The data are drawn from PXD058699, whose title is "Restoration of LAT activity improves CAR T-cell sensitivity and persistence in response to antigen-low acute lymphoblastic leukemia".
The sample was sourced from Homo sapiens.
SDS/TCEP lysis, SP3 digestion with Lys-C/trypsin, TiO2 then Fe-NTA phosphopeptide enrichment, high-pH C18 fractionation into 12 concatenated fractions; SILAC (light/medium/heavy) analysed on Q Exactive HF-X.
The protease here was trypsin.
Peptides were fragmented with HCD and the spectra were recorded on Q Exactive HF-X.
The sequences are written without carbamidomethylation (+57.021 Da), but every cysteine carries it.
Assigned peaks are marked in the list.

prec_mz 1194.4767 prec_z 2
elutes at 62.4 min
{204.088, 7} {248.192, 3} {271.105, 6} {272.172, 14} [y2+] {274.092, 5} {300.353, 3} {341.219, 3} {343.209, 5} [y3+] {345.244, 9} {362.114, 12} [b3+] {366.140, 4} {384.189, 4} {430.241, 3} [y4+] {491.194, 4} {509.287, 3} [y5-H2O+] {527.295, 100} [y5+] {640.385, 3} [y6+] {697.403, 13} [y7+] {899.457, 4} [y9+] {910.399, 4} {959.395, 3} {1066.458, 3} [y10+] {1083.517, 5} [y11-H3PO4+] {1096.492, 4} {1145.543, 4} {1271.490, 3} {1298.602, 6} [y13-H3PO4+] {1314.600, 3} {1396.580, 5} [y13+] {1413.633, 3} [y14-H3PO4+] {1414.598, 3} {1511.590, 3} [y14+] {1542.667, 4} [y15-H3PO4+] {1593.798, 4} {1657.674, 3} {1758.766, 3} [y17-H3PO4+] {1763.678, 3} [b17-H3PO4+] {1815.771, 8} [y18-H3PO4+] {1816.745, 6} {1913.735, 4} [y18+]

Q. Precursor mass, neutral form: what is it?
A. 2386.939 Da, from (m/z − 1.00728) × 2.

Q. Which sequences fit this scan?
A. SNCLGTDEDSQDS[+79.9663]SDGIPSAPR (probable)

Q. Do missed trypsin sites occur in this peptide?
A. None present.

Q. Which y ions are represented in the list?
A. y2, y3, y4, y5, y6, y7, y9, y10, y13, y14 and y18.

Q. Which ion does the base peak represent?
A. The peak at m/z 527.295 belongs to y5+, i.e. the last 5 residues (PSAPR), charge 1+.

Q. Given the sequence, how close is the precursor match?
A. The mass error is +7.0 ppm, as the calculated m/z is 1194.4683.